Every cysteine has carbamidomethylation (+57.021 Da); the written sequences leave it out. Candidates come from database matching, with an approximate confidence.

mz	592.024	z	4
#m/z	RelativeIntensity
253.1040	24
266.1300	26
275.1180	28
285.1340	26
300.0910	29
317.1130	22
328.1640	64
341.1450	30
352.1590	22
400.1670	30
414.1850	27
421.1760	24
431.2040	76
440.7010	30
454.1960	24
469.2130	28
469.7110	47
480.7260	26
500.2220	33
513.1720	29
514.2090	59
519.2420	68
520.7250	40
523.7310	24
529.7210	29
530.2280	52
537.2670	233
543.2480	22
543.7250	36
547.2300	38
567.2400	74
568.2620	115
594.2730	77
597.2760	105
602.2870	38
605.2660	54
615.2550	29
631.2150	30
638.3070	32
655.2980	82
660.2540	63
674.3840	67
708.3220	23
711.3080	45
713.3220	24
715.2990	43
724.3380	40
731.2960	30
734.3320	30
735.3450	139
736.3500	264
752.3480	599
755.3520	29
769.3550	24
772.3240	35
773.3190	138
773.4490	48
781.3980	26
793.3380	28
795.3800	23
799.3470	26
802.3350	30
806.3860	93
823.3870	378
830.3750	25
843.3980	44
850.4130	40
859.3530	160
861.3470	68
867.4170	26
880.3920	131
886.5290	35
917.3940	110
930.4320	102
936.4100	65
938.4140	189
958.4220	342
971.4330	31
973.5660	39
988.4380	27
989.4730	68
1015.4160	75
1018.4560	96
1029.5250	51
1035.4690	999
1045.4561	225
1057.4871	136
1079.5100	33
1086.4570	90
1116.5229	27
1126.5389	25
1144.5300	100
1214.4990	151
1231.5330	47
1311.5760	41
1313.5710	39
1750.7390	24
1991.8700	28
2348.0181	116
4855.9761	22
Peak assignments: y3 431.20 | y4 568.26 | y5 655.30 | y6 752.35 | y7 823.39 | y8 938.41 | y8^2+ 469.71 | y9 1035.47 | y16^2+ 867.42 | b12 1231.53 | y6-18 734.33 | y10-18 1116.52 | y19-17^2+ 988.44 | b9-17 1015.42 | b10-17 1086.46 | b10-17^2+ 543.73 | b12-17 1214.50 | b13-17 1313.57 | int HF 285.13 | int PSHFQ 597.28 | int PDAPSH 605.27
Putative IDs:
- WSVSGDREDAAGVPDAPSHFQH 90%
Modifications: none
Elemental formula: C102H145N31O35
Theoretical neutral mass: 2364.0519 Da
Share of listed intensity explained: 40%
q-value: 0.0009
From protein: Cell envelope biogenesis protein OmpA (BKM63_04650, A0A1J7CPQ2)
Species: Flavobacterium johnsoniae

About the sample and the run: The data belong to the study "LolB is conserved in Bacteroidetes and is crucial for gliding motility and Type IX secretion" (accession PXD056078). The analysed material came from Flavobacterium johnsoniae. Proteolysis was carried out with trypsin. MS used: timsTOF Pro.